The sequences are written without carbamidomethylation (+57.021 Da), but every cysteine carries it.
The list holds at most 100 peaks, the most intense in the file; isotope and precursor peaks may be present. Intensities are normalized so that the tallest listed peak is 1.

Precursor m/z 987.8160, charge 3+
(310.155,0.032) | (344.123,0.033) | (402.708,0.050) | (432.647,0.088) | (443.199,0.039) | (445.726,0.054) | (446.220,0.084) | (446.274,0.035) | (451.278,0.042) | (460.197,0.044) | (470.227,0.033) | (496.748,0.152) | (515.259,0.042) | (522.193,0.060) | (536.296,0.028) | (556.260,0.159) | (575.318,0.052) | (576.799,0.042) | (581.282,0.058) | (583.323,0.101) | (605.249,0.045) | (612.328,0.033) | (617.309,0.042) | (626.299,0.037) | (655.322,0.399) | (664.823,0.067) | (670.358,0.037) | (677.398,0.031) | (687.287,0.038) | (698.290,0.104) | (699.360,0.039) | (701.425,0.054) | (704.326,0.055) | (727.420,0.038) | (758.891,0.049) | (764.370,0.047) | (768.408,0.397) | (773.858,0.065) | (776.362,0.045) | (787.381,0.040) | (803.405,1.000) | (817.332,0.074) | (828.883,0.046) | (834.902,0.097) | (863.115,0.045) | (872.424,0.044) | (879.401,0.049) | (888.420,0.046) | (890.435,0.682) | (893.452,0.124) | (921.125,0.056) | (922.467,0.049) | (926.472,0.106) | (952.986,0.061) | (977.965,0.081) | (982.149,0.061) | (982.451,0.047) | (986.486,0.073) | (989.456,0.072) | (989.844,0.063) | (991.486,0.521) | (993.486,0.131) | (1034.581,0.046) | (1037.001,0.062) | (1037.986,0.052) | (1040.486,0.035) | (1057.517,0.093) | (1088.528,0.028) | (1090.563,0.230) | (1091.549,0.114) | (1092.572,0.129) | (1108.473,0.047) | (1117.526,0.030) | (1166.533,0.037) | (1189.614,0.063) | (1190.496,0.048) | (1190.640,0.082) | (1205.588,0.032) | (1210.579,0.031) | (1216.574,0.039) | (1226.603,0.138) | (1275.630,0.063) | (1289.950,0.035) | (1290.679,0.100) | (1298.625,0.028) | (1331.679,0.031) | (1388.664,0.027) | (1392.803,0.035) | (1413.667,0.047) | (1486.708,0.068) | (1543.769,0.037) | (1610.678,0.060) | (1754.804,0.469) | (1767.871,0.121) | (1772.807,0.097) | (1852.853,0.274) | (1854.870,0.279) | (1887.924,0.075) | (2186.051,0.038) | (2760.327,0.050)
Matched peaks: 803.405 is y7, 890.435 is y8, 991.486 is y9, 1754.804 is b14-H2O, 655.322 is b6, 768.408 is b7, 1854.870 is b15-NH3, 1090.563 is y10, 556.260 is b5, 926.472 is b9, 1290.679 is y12, 1772.807 is b14, 1057.517 is b10, 1887.924 is y15-NH3, 1189.614 is y11, 982.149 is p-NH3³⁺, 952.986 is y15²⁺, 445.726 is y8²⁺, 575.318 is y5, 872.424 is y8-H2O, 670.358 is int. PLCVLS, 446.274 is y4, 1040.486 is b10-NH3, 1088.528 is y18-H2O²⁺, 1388.664 is y23²⁺
Leading candidate: GQPLCVLSAMK(bio)METVVTSPMEGTIR (confidence 0.90)
Modified residues: biotinylation on K11; Chemical formula: C125H213N33O39S5; Theoretical neutral mass: 2960.4302 Da; Mass error: -1.4 ppm; Intensity explained: 53%; Cleavages seen: 14 of 24; Neutral mass: 2960.426 Da; Order not shown by the fragments: G1-Q2, P3-C5, S8-A9, K11-E13, P19-M20, G22-R25

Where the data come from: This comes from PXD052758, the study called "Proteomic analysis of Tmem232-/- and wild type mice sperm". Sample from Mus musculus. Sample details: material: sperm from caudal epididymis; time: 8 weeks old; multiplexed genotypes: Tmem232 knockout and wild type. The sample was digested using trypsin. The mass spectrometer was timsTOF Pro. Charge deconvolution was applied to those fragments whose charge was readable.